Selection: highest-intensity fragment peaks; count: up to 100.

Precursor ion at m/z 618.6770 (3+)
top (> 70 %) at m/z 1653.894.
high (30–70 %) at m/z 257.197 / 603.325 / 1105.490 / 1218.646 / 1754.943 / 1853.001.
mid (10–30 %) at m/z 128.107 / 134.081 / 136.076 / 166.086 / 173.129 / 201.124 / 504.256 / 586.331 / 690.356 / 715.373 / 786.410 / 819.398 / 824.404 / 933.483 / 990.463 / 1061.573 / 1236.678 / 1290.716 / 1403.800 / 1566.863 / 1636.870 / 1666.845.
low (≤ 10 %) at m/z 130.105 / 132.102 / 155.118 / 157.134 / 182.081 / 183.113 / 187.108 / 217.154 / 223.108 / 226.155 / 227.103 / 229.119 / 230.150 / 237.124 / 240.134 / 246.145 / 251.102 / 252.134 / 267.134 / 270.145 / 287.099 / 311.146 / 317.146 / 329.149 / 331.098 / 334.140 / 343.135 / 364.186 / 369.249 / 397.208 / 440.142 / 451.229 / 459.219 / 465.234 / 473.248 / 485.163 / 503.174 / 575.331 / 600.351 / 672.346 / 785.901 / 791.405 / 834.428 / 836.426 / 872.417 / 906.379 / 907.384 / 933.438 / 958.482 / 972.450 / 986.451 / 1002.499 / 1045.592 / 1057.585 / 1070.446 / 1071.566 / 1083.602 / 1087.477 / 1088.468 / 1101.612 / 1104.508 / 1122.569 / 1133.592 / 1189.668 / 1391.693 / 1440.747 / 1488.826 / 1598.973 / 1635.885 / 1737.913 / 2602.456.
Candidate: VTSYLTKKFAELRSPN
Estimated probability: 0.99
Chemical formula: C84H136N22O25
Error: +2.4 ppm
Share of listed intensity explained: 49%
Backbone bonds with an ion: 13 of 15
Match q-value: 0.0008
Protein: Cytosolic non-specific dipeptidase (CNDP2, Q96KP4)
Protein's organism: Homo sapiens
Observed mass: 1853.009 Da
Peak assignments: 136.076 is imm. Y | 173.129 is a2 | 183.113 is b2-H2O | 201.124 is b2 | 223.108 is int SY-CO | 230.150 is int TK | 251.102 is int SY | 257.197 is int KK | 270.145 is b3-H2O | 317.146 is y3 | 364.186 is int SYL | 465.234 is int TSYL | 473.248 is y4 | 586.331 is y5 | 715.373 is y6 | 786.410 is y7 | 933.483 is y8 | 1061.573 is y9 | 1189.668 is y10 | 1290.716 is y11 | 1403.800 is y12 | 1566.863 is y13 | 1635.885 is y14-H2O | 1636.870 is y14-NH3 | 1653.894 is y14 | 1737.913 is y15-NH3 | 1754.943 is y15
Looks chimeric with: RAFEVSENGNL/2 at m/z 618.30, with 132.102 is y1 | 246.145 is y2 | 504.256 is b4 | 603.325 is b5 | 690.356 is b6 | 819.398 is b7 | 933.438 is b8 | 990.463 is b9 | 1104.508 is b10

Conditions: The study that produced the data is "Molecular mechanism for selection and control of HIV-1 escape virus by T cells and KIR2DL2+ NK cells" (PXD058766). Species listed for the study: Homo sapiens and Human immunodeficiency virus 1. No protease step here; the peptides were measured undigested. The measurements were made on Q Exactive HF.